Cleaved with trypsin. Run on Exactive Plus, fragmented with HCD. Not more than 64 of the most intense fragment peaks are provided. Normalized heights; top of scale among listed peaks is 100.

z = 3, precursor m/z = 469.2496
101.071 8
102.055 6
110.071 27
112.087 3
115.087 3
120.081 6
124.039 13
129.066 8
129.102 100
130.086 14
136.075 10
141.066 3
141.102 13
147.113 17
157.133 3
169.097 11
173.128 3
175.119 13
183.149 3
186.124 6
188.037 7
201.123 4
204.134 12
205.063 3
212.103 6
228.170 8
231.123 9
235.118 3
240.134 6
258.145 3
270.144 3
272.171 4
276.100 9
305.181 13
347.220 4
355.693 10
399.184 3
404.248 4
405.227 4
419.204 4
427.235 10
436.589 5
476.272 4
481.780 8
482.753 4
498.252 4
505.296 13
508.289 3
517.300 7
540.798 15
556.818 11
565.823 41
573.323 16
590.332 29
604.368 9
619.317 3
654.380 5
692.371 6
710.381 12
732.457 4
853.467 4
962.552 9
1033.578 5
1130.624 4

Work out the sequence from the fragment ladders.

At charge 3+, a precursor m/z of 469.2496 gives a neutral mass of 1404.727 Da.

y fragments, read from the C-terminus, starting with one water and one proton (19.018):
y1 147.113: +128.095 = K
y2 204.134: +57.021 = G
y3 305.181: +101.047 = T
y4 404.248: +99.067 = V
y5 505.296: +101.048 = T
y6 604.368: +99.072 = V
y7 732.457: +128.089 = K
y9 962.552: +230.095 = possibly E + T, or M + V
y10 1033.578: +71.026 = A
y11 1130.624: +97.046 = P
Intact peptide (MH+) less the final y ion: 275.11 = possibly F + Q, or M(+15.99) + Q

For the b series, read from the N-terminus and start from a proton (1.007):
b? 129.066: +128.059 = possibly Q, or A + G
b? 276.100: +147.034 = M(+15.99)

Sequence with mass gaps: [gap 128.059]M(ox)PA[gap 230.095]KVTVTGK.

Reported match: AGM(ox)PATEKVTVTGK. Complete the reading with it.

- AG: calculated 128.059, observed 128.059
- TE: calculated 230.090, observed 230.095
Total: 1404.728 Da calculated, 1404.727 Da from the precursor.

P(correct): 0.99
Explained peaks: 101.071: a2, 102.055: immonium E, 129.066: b2, 129.102: y1-H2O, 130.086: y1-NH3, 147.113: y1, 186.124: y2-H2O, 204.134: y2, 212.103: b3-CH4SO, 240.134: internal-VTG-H2O, 258.145: internal-VTG, 270.144: internal-PAT, 276.100: b3, 305.181: y3, 399.184: internal-PATE, 404.248: y4, 481.780: y9++, 505.296: y5, 508.289: y10-H2O++, 517.300: y10++, 556.818: y11-H2O++, 565.823: y11++, 604.368: y6, 732.457: y7, 962.552: y9, 1033.578: y10, 1130.624: y11